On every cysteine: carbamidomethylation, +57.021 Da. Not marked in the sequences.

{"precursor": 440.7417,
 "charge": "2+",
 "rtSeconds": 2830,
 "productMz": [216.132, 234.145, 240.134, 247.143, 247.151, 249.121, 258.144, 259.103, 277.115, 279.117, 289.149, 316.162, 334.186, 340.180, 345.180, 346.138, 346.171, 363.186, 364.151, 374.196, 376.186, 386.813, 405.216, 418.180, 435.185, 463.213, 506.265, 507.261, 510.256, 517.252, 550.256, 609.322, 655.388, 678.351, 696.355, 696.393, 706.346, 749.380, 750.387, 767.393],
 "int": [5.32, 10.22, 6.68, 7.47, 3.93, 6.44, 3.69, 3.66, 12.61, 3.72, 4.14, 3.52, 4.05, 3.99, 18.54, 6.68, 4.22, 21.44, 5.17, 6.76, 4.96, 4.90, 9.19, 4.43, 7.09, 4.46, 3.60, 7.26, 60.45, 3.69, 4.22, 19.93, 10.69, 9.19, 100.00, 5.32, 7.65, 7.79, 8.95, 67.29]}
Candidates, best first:
1. LASVFESK: 99%
Modified residues: none
Molecular formula: C40H65N9O13
Calculated monoisotopic mass: 879.4702 Da
Error: -1.5 ppm
Share of listed intensity explained: 76%
Bond coverage: 6 of 7
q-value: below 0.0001
From protein: MICOS complex subunit mic60 (mic60, O59725)
Protein positions: 302-309
Protein's organism: Schizosaccharomyces pombe
Measured neutral mass: 879.469 Da
Stretches of unproven order: S7-K8
Explained peaks: 216.13 is y2-H2O, 234.15 is y2, 240.13 is int. ASV-H2O, 247.14 is int. VF, 249.12 is int. FE-CO, 258.14 is int. ASV, 277.12 is int. FE, 345.18 is y3-H2O, 346.14 is int. FES-H2O, 363.19 is y3, 364.15 is int. FES, 376.19 is int. VFE, 510.26 is y4, 609.32 is y5, 678.35 is y6-H2O, 696.36 is y6, 749.38 is y7-H2O, 767.39 is y7

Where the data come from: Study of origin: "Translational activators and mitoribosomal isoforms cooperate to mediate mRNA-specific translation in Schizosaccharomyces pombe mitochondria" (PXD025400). The origin of the sample is Schizosaccharomyces pombe 927. Experimental condition: material: mitochondria; extract: anti-cMyc immunoprecipitate. Proteins were cut into peptides with trypsin. Acquired on timsTOF Pro.